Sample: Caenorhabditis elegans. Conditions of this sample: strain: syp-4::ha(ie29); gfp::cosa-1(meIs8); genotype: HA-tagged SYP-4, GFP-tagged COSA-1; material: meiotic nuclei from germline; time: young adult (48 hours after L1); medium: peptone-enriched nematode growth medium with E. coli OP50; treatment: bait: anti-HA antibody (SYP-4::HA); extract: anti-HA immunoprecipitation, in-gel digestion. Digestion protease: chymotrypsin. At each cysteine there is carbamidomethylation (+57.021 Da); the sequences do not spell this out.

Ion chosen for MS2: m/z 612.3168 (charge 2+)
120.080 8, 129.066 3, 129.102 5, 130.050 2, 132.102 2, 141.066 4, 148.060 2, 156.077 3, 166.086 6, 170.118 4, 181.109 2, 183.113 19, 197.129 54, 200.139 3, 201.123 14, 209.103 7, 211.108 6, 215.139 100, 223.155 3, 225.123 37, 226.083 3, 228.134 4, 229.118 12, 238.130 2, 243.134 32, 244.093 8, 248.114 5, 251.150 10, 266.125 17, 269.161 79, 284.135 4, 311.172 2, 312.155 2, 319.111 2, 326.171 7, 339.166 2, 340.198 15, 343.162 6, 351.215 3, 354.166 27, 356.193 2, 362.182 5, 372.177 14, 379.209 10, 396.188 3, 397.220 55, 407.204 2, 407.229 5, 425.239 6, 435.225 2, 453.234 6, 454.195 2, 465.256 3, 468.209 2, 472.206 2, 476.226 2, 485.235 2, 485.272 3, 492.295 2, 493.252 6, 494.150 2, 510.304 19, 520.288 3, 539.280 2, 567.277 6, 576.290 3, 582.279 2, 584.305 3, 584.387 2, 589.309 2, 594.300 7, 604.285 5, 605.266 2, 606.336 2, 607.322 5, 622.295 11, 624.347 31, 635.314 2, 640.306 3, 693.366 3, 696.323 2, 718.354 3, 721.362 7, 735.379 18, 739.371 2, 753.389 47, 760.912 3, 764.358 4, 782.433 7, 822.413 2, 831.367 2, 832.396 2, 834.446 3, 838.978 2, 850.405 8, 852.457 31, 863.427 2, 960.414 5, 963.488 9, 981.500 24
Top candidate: ELEVENIGAHL [0.99]
Modified residues: none | Formula: C53H86N14O19 | Monoisotopic mass: 1222.6194 Da | Explained intensity: 70% | Backbone bonds with an ion: 9 of 10 | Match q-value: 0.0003 | Taxon: Caenorhabditis elegans | Precursor neutral mass: 1222.619 Da | Order not fixed by the main ion series: E1-L2
Explained peaks: int GA 129.066, y_1 132.102, int AH-28 181.109, int NI-28 200.139, int EV-28 201.123, int AH 209.103, int EV-18 211.108, a_2 215.139, b_2-18 225.123, int EN-18 226.083, int NI 228.134, int EV 229.118, b_2 243.134, int EN 244.093, y_2-18 251.150, int GAH 266.125, y_2 269.161, y_3 340.198, int VEN 343.162, b_3-18 354.166, int NIGA 356.193, b_3 372.177, y_4-18 379.209, y_4 397.220, b_4-18 453.234, int EVEN 472.206, y_5 510.304, y_10-17(2+) 539.280, b_5-18 582.279, y_6-17 607.322, y_6 624.347, b_6-18 696.323, y_7-18 735.379, y_7 753.389, y_8-18 834.446, y_8 852.457, y_9-18 963.488, y_9 981.500